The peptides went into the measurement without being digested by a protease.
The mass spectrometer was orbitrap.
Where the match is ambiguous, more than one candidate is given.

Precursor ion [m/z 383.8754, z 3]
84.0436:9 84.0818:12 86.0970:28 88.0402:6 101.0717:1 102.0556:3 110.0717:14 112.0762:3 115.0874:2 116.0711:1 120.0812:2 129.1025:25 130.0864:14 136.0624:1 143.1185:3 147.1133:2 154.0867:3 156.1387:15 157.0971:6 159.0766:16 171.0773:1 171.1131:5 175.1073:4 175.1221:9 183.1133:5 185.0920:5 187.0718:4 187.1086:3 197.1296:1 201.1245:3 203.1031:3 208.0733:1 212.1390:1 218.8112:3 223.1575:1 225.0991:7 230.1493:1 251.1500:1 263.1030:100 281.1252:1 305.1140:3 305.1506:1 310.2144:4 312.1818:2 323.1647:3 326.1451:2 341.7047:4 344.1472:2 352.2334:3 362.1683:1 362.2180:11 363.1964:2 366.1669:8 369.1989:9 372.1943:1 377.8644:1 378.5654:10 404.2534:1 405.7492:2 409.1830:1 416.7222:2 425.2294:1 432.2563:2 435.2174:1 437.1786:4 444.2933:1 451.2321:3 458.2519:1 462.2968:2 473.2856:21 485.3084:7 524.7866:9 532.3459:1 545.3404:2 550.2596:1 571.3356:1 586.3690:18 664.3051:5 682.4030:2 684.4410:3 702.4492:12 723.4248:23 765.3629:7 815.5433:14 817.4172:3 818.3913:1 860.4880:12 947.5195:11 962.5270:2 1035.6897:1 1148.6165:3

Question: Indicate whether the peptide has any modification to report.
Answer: No modification to report.

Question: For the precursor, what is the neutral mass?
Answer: Multiplying (m/z − 1.00728) by 3 gives a neutral mass of 1148.604 Da.

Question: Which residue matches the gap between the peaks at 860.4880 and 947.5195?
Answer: Spacing 87.0315 -> serine (S), residue mass 87.0320.

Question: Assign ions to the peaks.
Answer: 175.1221 y1, 473.2856 y4, 586.3690 y5, 723.4248 y6, 362.2180 y6^2, 860.4880 y7, 947.5195 y8, 524.7866 y9^2, 203.1031 b2, 185.0920 b2-H2O, 409.1830 b4-H2O, 175.1073 a2, 326.1451 internal TSH, 84.0436 immonium Q-NH3, 86.0970 immonium L/I, 101.0717 immonium Q, 110.0717 immonium H

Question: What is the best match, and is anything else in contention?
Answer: TTSHHIGQLR (99%)

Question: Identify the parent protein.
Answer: Cadherin-19 (CDH19, Q9H159), residues 58 to 67.

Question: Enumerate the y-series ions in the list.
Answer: y1, y4, y5, y6, y7, y8 and y9.

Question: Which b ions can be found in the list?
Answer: b2.

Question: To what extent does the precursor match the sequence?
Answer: Computed m/z 383.8756, giving -0.6 ppm error.